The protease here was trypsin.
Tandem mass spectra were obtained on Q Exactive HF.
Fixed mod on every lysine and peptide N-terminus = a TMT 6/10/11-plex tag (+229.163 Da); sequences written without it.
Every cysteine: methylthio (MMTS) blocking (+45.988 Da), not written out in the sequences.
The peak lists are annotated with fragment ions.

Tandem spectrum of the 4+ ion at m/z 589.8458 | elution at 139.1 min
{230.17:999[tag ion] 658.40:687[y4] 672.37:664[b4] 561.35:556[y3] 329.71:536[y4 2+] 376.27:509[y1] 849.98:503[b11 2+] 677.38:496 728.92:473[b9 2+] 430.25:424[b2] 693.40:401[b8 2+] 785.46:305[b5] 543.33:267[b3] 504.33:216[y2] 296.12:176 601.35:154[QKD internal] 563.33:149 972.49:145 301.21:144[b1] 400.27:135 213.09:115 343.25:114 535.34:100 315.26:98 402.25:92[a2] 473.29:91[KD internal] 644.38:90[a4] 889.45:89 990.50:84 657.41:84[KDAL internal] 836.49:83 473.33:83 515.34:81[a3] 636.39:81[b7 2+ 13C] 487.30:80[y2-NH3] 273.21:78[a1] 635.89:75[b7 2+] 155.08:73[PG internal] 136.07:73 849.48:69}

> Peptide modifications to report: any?
No, nothing to report.

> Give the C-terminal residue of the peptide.
The residue is lysine (K).

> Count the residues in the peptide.
The peptide has 15 residues.

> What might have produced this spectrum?
#1 AELEIQKDALEPGQK (prob. 0.99)

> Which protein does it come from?
Adenine phosphoribosyltransferase (Aprt, P36972, Rattus norvegicus), residues 108 to 122 (not unique: other genes encoding it, 1).